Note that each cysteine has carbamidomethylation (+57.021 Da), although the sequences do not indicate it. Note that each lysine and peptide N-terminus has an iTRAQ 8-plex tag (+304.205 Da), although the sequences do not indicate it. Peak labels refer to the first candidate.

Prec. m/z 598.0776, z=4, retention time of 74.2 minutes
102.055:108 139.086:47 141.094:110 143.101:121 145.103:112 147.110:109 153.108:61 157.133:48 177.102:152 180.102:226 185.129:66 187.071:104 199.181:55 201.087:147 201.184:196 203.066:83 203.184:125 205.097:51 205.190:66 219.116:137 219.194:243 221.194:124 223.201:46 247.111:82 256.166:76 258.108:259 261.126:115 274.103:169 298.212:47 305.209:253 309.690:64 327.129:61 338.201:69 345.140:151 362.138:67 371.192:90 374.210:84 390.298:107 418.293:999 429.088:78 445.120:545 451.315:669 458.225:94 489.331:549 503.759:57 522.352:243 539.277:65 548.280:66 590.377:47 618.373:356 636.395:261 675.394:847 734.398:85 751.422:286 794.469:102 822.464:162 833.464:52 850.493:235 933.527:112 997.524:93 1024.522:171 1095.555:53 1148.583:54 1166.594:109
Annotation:
| m/z | ion |
|---|---|
| 102.06 | immonium E |
| 157.13 | internal-AL-CO |
| 177.10 | internal-GF-CO |
| 185.13 | internal-AL |
| 187.07 | internal-EG |
| 201.09 | internal-AE |
| 203.07 | internal-SD |
| 205.10 | internal-GF |
| 219.12 | internal-M(+15.99)V-CO |
| 247.11 | internal-M(+15.99)V |
| 256.17 | internal-AAL |
| 258.11 | internal-AEG |
| 261.13 | internal-IM(+15.99) |
| 274.10 | internal-SDA |
| 298.21 | internal-ALI |
| 305.21 | whole tag |
| 345.14 | internal-SDAA |
| 362.14 | internal-M(+15.99)VD |
| 371.19 | internal-DAAL |
| 374.21 | internal-LIM(+15.99) |
| 390.30 | a(1) |
| 418.29 | b(1) |
| 451.32 | y(1) |
| 489.33 | b(2) |
| 522.35 | y(2) |
| 590.38 | a(3) |
| 618.37 | b(3) |
| 636.40 | y(3) |
| 675.39 | b(4) |
| 734.40 | y(4)-NH3 |
| 751.42 | y(4) |
| 794.47 | a(5) |
| 822.46 | b(5) |
| 833.46 | y(5)-NH3 |
| 850.49 | y(5) |
| 933.53 | y(6)-CH4SO |
| 997.52 | y(6) |
| 1024.52 | b(7) |
| 1095.56 | b(8) |
| 1148.58 | b(9)-H2O |
| 1166.59 | b(9) |
Match: IAEGFSDAALIM(+15.99)VDNAK (prob. 99%)
PTMs: oxidation on M12
Elemental formula: C91[13C]14H173N25[15N]2O33S
Monoisotopic mass: 2388.2820 Da
Precursor error: -0.3 ppm
Bonds covered: 14 of 16
Source protein: ER membrane protein complex subunit 8 (Emc8, Q5FVL2)
Measured neutral mass: 2388.281 Da

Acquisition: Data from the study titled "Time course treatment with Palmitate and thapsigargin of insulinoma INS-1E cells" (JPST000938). Sample species: Rattus rattus. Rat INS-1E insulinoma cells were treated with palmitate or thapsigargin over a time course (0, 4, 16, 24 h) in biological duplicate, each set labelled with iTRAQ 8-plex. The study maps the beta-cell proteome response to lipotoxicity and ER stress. Conditions of this sample: material: INS-1E insulinoma cells; strain: INS-1E. The proteins underwent trypsin digestion. Spectra from LTQ Orbitrap Velos, fragmentation method HCD.